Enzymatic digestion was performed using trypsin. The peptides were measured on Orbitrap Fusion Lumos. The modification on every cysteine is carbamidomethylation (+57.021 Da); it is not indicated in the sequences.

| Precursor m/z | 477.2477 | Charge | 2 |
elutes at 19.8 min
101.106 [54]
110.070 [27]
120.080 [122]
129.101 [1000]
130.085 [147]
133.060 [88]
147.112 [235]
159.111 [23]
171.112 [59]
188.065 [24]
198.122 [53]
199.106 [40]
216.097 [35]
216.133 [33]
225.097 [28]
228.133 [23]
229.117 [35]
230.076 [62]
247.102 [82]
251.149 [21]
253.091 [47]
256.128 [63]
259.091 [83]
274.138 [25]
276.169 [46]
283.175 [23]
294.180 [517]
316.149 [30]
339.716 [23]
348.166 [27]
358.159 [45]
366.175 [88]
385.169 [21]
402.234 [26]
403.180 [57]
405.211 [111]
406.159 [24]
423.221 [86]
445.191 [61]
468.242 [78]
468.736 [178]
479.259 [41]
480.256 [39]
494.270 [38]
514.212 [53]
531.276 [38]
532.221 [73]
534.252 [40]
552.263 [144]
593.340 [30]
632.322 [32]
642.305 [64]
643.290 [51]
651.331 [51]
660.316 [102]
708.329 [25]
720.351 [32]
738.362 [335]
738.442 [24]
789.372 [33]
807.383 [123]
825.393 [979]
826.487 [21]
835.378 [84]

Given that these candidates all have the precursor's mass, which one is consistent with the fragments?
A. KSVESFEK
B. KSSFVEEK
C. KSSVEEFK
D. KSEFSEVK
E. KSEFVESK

Best fit: C
The b and y ions that match come to 7 for A, 6 for B, 12 for C, 6 for D and 6 for E.

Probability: 99%
Peaks accounted for: 101.106 is a1; 120.080 is imm(F); 129.101 is y1-H2O; 130.085 is y1-NH3; 147.112 is y1; 198.122 is b2-H2O; 199.106 is b2-NH3; 216.133 is b2; 229.117 is internal VE; 256.128 is internal SSV-H2O; 259.091 is internal EE; 274.138 is internal SSV; 276.169 is y2-H2O; 294.180 is y2; 316.149 is internal SVE; 358.159 is internal VEE; 402.234 is b4; 403.180 is internal SSVE; 405.211 is y3-H2O; 406.159 is internal EEF; 423.221 is y3; 445.191 is internal SVEE; 468.242 is prec-H2O++; 468.736 is prec-NH3++; 531.276 is b5; 534.252 is y4-H2O; 552.263 is y4; 632.322 is a6; 642.305 is b6-H2O; 643.290 is b6-NH3; 651.331 is y5; 660.316 is b6; 720.351 is y6-H2O; 738.362 is y6; 789.372 is b7-H2O; 807.383 is b7; 825.393 is y7